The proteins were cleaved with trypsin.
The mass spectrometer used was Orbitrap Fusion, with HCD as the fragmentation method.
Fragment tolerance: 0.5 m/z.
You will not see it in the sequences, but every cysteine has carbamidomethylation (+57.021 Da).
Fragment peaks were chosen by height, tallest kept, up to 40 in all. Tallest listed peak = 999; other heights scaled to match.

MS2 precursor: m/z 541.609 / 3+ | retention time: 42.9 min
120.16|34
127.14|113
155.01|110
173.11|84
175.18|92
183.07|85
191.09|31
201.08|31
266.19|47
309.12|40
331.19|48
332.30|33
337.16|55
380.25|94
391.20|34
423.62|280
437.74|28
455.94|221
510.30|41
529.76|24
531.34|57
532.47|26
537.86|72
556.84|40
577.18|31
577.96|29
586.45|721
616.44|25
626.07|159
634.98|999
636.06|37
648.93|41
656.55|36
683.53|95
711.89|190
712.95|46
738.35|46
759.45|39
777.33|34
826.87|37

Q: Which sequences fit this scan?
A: EAGPPPSIDLDAERR - very strong

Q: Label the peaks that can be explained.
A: a2 at 173.11; y1 at 175.18; b2-H2O at 183.07; b2 at 201.08; y2 at 331.19; b4-H2O at 337.16; y6++ at 380.25; y11+++ or b9-H2O++ at 423.62; y7++ at 437.74; y12+++ at 455.94; y10++ at 586.45; y11-H2O++ at 626.07; y11++ at 634.98; y12++ at 683.53; y13++ at 711.89; y6 at 759.45

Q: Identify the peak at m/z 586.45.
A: m/z 586.45 is assigned as y10++, that is, the last 10 residues (PSIDLDAERR), charge 2+.

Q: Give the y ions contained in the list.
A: y1, y2, y6, y7, y10, y11, y12 and y13.

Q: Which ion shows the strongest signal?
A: m/z: 634.98 | Ion: y11++ | Description: the last 11 residues (PPSIDLDAERR), charge 2+

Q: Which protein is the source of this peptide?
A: Phosphoribosylformylglycinamidine synthase (NS319_19410, A0A147HQZ1, Sphingomonas sanguinis), residues 135 to 149 (not unique: other genes encoding it, 1).